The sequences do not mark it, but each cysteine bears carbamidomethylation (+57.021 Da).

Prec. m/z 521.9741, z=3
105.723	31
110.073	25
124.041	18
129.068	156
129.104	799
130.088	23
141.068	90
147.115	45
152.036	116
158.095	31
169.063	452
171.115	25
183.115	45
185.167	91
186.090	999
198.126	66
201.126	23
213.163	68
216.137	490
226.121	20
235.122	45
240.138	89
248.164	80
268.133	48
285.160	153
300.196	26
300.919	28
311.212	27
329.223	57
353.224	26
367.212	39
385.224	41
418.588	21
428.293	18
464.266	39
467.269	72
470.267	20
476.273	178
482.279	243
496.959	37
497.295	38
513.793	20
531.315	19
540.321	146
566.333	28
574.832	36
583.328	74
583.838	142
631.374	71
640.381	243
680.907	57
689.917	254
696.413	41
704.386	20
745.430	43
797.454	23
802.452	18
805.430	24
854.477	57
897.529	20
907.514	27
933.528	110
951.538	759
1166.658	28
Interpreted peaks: {"immonium H": 110.073, "y1-H2O": 129.104, "y1-NH3": 130.088, "y1": 147.115, "a2": 158.095, "b2-NH3": 169.063, "internal LS-H2O": 183.115, "internal VL-CO": 185.167, "b2": 186.090, "internal SK-H2O": 198.126, "internal LS": 201.126, "internal VL": 213.163, "internal SK": 216.137, "internal PH": 235.122, "y2": 248.164, "b3-NH3": 268.133, "b3": 285.160, "internal VLS": 300.196, "internal LSK-H2O": 311.212, "internal LSK": 329.223, "y3-H2O": 367.212, "y3": 385.224, "internal VLSK": 428.293, "y4-H2O": 464.266, "b5-H2O": 467.269, "internal PGTIT": 470.267, "y9(2+)": 476.273, "y4": 482.279, "y10-H2O(2+)": 531.315, "y10(2+)": 540.321, "y11-H2O(2+)": 574.832, "y5": 583.328, "y11(2+)": 583.838, "y12-H2O(2+)": 631.374, "y12(2+)": 640.381, "y13-H2O(2+)": 680.907, "y13(2+)": 689.917, "y6": 696.413, "y14-NH3(2+)": 745.430, "y8": 854.477, "y9-H2O": 933.528, "y9": 951.538, "y11": 1166.658}
Leading candidate: GQVLSKPGTITPHTK, near certain
Formula: C69H118N20O21; Monoisotopic mass: 1562.8780 Da; Share of listed intensity explained: 88%; Bonds covered: 12 of 14; Source protein: Elongation factor Tu (tuf, A0A2R7ZTT3); Protein positions: 291-305; Species: Carnobacterium divergens

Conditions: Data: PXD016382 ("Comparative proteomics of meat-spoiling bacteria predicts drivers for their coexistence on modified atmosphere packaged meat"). Sample conditions: material: bacterial cells; medium: meat simulation medium; time: exponential growth phase. Digestion: trypsin. The spectra come from Q Exactive HF-X, and fragmentation was by HCD.